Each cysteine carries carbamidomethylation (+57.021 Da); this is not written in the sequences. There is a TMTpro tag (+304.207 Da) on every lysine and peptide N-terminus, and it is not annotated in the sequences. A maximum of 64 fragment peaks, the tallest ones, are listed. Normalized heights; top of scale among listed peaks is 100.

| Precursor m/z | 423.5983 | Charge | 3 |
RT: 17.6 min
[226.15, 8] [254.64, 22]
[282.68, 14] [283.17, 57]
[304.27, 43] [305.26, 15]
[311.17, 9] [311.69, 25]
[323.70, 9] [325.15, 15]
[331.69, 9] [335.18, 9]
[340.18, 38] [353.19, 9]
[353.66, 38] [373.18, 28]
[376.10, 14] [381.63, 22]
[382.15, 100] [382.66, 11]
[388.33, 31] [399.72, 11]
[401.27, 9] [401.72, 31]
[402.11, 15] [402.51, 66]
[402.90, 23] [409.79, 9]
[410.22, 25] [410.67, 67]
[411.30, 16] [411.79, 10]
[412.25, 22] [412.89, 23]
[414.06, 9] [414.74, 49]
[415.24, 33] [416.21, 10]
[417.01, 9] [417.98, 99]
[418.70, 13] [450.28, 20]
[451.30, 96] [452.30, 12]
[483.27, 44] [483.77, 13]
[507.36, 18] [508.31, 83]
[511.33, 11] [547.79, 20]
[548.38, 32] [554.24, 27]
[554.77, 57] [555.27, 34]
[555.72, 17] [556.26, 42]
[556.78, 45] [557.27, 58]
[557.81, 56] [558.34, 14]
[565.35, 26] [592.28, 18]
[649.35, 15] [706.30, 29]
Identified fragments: 409.79: b6 2+, 410.67: y5 2+, 417.98: parent-H2O 3+, 451.30: y1, 452.30: y1 13C, 508.31: y2
Suggested sequence: SGQAIGK
Conf.: 80%
Measured neutral mass: 1267.773 Da

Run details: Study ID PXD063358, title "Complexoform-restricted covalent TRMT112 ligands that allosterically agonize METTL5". The material is from Homo sapiens. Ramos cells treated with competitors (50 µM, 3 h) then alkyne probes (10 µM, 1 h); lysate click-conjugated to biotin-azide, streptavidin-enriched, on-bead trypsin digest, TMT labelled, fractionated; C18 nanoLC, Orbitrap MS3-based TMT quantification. Conditions of this sample: strain: Ramos; material: cells; extract: streptavidin enrichment of probe-labelled proteins (protein-directed ABPP); method: TMT multiplex, MS3, Orbitrap; multiplexed conditions: DMSO or competitors FWG-1A, FWG-1B, FWG-2A, FWG-2B (50 µM, 3 h) followed by alkyne probes FWG-3A, FWG-3B, FWG-4A, FWG-4B (10 µM, 1 h); fraction: 06. Enzyme: trypsin. Peptide fragmentation: CID. Fragment masses are of low resolution, good to about 0.5 m/z.